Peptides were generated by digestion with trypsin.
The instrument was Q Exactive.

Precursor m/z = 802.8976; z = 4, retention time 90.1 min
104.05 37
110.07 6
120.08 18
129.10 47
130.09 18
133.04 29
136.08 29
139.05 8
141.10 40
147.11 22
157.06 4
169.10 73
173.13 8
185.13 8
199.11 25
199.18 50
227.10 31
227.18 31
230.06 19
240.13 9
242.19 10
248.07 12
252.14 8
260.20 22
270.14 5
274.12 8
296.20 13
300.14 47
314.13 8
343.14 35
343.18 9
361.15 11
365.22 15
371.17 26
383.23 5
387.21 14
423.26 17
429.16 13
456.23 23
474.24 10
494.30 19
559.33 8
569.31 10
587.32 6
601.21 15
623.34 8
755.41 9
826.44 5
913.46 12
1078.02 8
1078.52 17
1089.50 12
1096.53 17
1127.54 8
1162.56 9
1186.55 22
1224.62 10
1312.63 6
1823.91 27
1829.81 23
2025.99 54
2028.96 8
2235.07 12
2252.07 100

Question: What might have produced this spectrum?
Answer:
1) LLC[Carbamidomethyl]SIPAMAPESDGDGELKKC[Carbamidomethyl]EALEAYLK: 99%

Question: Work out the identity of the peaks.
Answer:
2252.07 y20
169.10 int. PA
2025.99 y18
199.18 a2
129.10 y1-H2O
300.14 int. PAM
141.10 int. PA-CO
104.05 imm(M)
343.14 int. LC[Carbamidomethyl]S-H2O
227.10 int. PE
227.18 b2
136.08 imm(Y)
133.04 imm(C(cam))
1823.91 y16
371.17 int. PAMA
199.11 int. PE-CO
456.23 b4-H2O
147.11 y1
260.20 y2
230.06 int. C[Carbamidomethyl]S-H2O
494.30 y4
130.09 y1-NH3
1096.53 y9
423.26 y3
1078.52 y9-H2O
601.21 int. PESDGD
387.21 b3
429.16 int. PESD
248.07 int. C[Carbamidomethyl]S
2235.07 y20-NH3
361.15 int. LC[Carbamidomethyl]S
1224.62 y10
242.19 y2-H2O
569.31 b5-H2O
474.24 b4
755.41 b7
1078.02 y19 2+
314.13 int. PES
623.34 y5
274.12 int. LC[Carbamidomethyl]
185.13 int. AL
559.33 a5
587.32 b5
826.44 y14 2+

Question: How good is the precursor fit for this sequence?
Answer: That is an error of +3.5 ppm, since the calculated m/z is 802.8948.

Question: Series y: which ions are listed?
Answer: y1, y2, y3, y4, y5, y9, y10, y14, y16, y18, y19 and y20.

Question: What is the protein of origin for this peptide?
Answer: ArgE/DapE family peptidase (HMPREF9195_02074, A0AA87TE75, Treponema medium), residues 24 to 52.